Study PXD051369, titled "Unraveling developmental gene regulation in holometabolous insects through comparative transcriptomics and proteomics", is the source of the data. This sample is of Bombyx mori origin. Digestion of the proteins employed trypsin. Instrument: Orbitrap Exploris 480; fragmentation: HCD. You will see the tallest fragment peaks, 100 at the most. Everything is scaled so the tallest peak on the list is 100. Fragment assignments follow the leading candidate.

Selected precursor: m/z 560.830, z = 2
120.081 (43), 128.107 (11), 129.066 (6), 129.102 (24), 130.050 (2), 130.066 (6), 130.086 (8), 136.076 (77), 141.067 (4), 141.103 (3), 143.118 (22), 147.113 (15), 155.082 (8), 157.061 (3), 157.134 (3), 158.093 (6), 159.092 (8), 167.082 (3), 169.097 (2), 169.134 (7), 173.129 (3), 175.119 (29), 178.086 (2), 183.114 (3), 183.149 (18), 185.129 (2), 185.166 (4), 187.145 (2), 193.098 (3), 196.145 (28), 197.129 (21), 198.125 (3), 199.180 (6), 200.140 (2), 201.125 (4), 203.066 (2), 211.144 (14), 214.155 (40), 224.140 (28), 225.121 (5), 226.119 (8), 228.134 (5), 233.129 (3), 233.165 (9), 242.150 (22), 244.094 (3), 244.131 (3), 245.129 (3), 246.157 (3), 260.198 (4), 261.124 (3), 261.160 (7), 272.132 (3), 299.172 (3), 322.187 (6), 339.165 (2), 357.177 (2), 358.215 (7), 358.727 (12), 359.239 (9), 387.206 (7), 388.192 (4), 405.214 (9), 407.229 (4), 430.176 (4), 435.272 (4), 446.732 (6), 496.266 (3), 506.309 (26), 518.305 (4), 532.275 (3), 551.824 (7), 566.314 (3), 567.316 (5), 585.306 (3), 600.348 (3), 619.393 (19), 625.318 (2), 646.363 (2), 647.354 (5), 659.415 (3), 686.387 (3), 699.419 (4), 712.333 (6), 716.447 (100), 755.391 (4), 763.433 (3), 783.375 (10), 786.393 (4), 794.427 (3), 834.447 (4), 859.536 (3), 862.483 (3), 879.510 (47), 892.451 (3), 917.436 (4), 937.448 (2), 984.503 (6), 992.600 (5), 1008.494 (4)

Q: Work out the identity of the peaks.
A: 120.081 (F immonium), 136.076 (Y immonium), 157.134 (int. IA-28), 158.093 (y(1)-17), 175.119 (y(1)), 183.149 (int. PL-28), 185.129 (int. IA), 211.144 (int. PL), 214.155 (a(2)), 224.140 (b(2)-18), 225.121 (b(2)-17), 233.129 (int. YP-28), 233.165 (int. LF-28), 242.150 (b(2)), 246.157 (y(2)), 261.124 (int. YP), 261.160 (int. LF), 358.215 (int. PLF), 358.727 (y(6)^2+), 359.239 (y(3)), 387.206 (b(3)-18), 405.214 (b(3)), 506.309 (y(4)), 551.824 (precursor-18^2+), 619.393 (y(5)), 699.419 (y(6)-17), 716.447 (y(6)), 862.483 (y(7)-17), 879.510 (y(7)), 992.600 (y(8))

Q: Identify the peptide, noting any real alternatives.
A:
  QLYPLFIAR, probability 99%

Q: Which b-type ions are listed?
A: b2 and b3.